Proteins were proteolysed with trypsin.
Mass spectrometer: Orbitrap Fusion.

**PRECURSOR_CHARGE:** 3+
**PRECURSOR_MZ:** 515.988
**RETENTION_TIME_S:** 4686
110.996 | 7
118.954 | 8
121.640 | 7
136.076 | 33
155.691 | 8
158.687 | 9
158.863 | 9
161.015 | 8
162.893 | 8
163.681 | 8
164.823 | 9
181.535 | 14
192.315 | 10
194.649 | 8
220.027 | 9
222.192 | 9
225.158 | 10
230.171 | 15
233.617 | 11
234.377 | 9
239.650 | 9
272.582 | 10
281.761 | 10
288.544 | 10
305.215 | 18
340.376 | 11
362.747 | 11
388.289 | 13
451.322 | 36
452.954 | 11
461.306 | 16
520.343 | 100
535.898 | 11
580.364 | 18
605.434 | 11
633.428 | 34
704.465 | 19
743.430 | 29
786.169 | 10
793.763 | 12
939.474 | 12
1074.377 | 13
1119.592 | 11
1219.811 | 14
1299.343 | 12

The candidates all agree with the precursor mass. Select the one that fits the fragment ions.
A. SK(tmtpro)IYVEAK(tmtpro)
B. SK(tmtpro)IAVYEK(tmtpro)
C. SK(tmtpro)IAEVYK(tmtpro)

The peptide is SK(tmtpro)IAVYEK(tmtpro) (B). b and y ions matched to peaks: 3 for A, 6 for B and 4 for C.

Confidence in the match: 99%
Peak assignments:
y1: 451.322
y2: 580.364
y3: 743.430
b2: 520.343
b3: 633.428
b4: 704.465
a3: 605.434
Y immonium: 136.076
whole tag: 305.215